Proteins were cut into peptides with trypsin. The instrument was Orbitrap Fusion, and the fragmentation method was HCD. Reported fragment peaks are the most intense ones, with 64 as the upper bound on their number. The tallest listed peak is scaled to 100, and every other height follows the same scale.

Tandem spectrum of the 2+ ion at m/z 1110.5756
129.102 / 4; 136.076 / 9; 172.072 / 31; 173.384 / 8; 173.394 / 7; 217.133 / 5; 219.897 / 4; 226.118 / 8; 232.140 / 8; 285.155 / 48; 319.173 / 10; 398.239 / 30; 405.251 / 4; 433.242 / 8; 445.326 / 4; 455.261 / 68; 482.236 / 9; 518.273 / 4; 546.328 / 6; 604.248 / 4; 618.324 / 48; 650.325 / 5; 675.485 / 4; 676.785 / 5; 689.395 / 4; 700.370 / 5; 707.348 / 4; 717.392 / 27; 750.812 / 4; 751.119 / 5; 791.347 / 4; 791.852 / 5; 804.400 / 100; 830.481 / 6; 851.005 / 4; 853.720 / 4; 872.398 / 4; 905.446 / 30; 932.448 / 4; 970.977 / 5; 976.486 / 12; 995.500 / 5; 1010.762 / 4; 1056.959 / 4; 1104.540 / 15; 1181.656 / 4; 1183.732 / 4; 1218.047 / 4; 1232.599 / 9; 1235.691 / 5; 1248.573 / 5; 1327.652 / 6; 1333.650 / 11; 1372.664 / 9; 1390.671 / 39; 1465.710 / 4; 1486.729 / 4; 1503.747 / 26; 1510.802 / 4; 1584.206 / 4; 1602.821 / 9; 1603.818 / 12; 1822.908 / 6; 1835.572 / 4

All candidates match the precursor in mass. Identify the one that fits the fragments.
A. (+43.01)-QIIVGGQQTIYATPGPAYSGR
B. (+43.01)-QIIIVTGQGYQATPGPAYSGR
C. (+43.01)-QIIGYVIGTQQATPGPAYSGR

Answer: C
Number of matched b and y ions: 12 for A, 13 for B and 22 for C.

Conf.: fairly confident, 90%
Fragment ions:
| m/z | ion |
|---|---|
| 232.140 | y2 |
| 319.173 | y3 |
| 482.236 | y4 |
| 650.325 | y6 |
| 707.348 | y7 |
| 804.400 | y8 |
| 905.446 | y9 |
| 976.486 | y10 |
| 1104.540 | y11 |
| 1232.599 | y12 |
| 1333.650 | y13 |
| 1390.671 | y14 |
| 1503.747 | y15 |
| 1602.821 | y16 |
| 1822.908 | y18 |
| 172.072 | b1 |
| 285.155 | b2 |
| 398.239 | b3 |
| 455.261 | b4 |
| 618.324 | b5 |
| 717.392 | b6 |
| 830.481 | b7 |
| 1372.664 | y14-H2O |
| 1486.729 | y15-NH3 |
| 700.370 | b6-NH3 |
| 689.395 | a6 |
| 226.118 | int GPA |
| 433.242 | int IGYV |
| 136.076 | imm. Y |
| 1603.818 | y16 isotope |